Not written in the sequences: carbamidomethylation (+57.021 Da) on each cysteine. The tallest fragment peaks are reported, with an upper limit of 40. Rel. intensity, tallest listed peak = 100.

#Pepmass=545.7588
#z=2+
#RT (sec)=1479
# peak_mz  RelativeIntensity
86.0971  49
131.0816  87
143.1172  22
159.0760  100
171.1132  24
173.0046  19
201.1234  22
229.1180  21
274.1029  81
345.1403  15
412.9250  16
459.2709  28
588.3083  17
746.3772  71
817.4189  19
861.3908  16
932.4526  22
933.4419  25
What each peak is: y(4) 459.2709, y(5) 588.3083, y(7) 746.3772, y(8) 817.4189, y(9) 932.4526, b(2) 159.0760, b(3) 274.1029, b(4) 345.1403, a(2) 131.0816
Peptide matches: {"SADASAEGVQR": "99%"}
Elemental formula: C42H71N15O19; Calculated mass: 1089.5051 Da; Intensity explained: 67%; Observed mass: 1089.503 Da; Order not shown by the fragments: S1-A2, S5-A6, G8-R11

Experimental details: Log-phase biomass pooled from duplicate cultures; SDS/HEPES lysis, DTT/iodoacetamide, magnetic bead (SP3-like) cleanup, overnight trypsin digestion; reverse-phase LC-MS/MS on a Q Exactive, technical triplicate injections, spectral counting. Experimental condition: organism: Thalassiosira pseudonana; strain: CCMP1335; material: whole cells; treatment: zinc added (no cobalt); time: log phase; medium: EDTA-buffered trace metal seawater medium. Proteins were subjected to digestion with trypsin. Analysis was carried out on Q Exactive.